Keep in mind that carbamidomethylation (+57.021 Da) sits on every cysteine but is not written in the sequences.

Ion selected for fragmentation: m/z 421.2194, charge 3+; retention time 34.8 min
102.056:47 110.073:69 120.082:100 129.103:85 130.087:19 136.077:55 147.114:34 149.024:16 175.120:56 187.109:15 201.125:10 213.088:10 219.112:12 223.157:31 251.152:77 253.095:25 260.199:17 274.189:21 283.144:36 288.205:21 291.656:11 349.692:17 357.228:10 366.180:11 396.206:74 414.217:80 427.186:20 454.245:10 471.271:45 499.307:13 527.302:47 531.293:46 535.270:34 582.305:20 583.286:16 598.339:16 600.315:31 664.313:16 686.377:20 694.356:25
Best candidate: HLYLAENM(+15.99)VR
Match confidence: 99%
Bonds covered: 7 of 9
Protein match: Matrix-remodeling-associated protein 5 (MXRA5, Q9NR99)
Protein's organism: Homo sapiens
Measured neutral mass: 1260.636 Da
Residues whose order the peaks leave open: H1-L2, N7-M8
Interpreted peaks: {"175.12": "y1", "274.19": "y2", "535.27": "y4", "664.31": "y5", "251.15": "b2", "414.22": "b3", "527.30": "b4", "598.34": "b5", "357.23": "y3-CH4SO", "471.27": "y4-CH4SO", "600.32": "y5-CH4SO", "396.21": "b3-H2O", "223.16": "a2", "499.31": "a4", "102.06": "imm. E", "110.07": "imm. H", "136.08": "imm. Y"}

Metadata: Sample origin: Homo sapiens. Conditions of this sample: material: cell-derived extracellular matrix. The proteins underwent trypsin digestion. Fragment ions were generated by HCD.